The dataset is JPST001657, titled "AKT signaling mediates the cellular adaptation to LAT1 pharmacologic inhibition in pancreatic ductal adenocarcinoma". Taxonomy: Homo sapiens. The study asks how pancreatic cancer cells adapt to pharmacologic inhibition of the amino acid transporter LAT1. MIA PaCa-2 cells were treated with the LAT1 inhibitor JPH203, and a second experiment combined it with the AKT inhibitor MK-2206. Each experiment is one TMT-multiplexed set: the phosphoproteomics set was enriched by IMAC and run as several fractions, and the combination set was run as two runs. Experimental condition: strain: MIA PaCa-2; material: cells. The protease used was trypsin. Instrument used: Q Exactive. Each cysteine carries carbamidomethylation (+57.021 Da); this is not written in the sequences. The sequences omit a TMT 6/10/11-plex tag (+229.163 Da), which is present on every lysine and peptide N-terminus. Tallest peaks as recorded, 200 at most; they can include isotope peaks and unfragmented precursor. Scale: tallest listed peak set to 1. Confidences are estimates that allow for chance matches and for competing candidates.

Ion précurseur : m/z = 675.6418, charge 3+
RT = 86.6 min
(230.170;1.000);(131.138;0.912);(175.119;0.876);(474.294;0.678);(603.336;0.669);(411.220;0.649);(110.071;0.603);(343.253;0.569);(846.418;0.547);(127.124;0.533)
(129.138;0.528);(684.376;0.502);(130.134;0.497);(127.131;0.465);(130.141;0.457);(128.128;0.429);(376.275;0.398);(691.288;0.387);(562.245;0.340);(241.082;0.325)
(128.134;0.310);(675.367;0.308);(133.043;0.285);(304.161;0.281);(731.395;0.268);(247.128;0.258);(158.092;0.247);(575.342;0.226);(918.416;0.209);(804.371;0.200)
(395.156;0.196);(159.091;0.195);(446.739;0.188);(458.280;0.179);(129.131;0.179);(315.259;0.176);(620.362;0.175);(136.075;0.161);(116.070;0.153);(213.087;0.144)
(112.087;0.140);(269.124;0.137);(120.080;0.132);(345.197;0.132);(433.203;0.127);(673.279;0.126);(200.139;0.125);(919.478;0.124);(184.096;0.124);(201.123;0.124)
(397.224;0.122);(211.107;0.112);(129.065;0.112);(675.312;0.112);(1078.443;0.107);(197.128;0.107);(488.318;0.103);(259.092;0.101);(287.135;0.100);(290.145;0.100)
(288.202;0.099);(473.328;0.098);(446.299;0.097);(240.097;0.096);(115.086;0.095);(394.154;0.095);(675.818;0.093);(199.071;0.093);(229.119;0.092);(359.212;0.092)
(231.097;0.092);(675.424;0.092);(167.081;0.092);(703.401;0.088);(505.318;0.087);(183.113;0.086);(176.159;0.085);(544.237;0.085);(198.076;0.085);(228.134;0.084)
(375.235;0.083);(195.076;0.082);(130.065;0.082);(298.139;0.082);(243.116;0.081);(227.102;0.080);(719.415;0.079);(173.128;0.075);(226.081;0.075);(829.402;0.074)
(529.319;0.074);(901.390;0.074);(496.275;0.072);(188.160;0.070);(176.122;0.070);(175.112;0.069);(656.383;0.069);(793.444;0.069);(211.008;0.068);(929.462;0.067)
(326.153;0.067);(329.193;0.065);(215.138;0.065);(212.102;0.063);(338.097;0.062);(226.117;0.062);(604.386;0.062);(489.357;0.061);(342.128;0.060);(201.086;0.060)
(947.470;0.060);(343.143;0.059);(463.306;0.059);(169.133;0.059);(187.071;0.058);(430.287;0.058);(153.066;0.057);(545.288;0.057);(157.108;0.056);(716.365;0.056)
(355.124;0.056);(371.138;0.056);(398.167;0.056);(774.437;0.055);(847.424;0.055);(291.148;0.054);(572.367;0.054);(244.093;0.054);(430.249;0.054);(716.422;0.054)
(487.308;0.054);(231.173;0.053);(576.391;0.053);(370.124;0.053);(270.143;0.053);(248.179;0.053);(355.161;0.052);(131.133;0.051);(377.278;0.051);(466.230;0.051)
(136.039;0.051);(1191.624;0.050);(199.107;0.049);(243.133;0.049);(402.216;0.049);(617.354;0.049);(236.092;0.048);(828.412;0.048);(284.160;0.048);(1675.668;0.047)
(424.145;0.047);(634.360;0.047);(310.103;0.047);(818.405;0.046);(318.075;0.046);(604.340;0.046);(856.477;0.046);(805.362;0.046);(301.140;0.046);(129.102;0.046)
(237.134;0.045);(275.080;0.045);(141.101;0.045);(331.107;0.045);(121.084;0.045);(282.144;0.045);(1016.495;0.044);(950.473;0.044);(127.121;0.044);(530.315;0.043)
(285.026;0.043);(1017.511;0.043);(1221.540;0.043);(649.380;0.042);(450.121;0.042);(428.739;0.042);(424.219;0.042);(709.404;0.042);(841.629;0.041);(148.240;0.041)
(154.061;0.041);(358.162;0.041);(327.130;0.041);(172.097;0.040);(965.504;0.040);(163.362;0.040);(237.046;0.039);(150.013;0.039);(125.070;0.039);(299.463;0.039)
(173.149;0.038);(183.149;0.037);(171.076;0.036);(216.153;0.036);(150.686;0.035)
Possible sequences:
1) LMEQDTCNLEEEER [0.99]
Modifications: only the fixed ones
Chemical formula: C78[13C]4H134N21[15N]O33S2
Calculated monoisotopic mass: 2023.9030 Da
Error: +0.3 ppm
Matched intensity: 50%
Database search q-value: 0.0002
Species: Homo sapiens
Matched peaks: [(112.09, "immonium R-NH3"), (127.12, "reporter"), (127.12, "reporter"), (127.13, "reporter"), (128.13, "reporter"), (128.13, "reporter"), (129.13, "reporter"), (129.14, "reporter"), (130.13, "reporter"), (130.14, "reporter"), (131.13, "reporter"), (131.14, "reporter"), (133.04, "immonium C(cam)"), (157.11, "y1-H2O"), (158.09, "y1-NH3"), (175.12, "y1"), (176.12, "y1 iso1"), (230.17, "whole tag"), (231.17, "whole tag iso1"), (287.14, "y2-NH3"), (304.16, "y2"), (315.26, "a1"), (343.25, "b1"), (433.20, "y3"), (446.30, "a2"), (474.29, "b2"), (544.24, "y4-H2O"), (562.25, "y4"), (575.34, "a3"), (603.34, "b3"), (604.34, "b3 iso1"), (673.28, "y5-H2O"), (691.29, "y5"), (703.40, "a4"), (731.40, "b4"), (804.37, "y6"), (828.41, "b5-H2O"), (829.40, "b5-NH3"), (846.42, "b5"), (847.42, "b5 iso1"), (901.39, "y7-NH3"), (918.42, "y7"), (919.48, "a6"), (929.46, "b6-H2O"), (947.47, "b6"), (1078.44, "y8"), (1221.54, "b8")]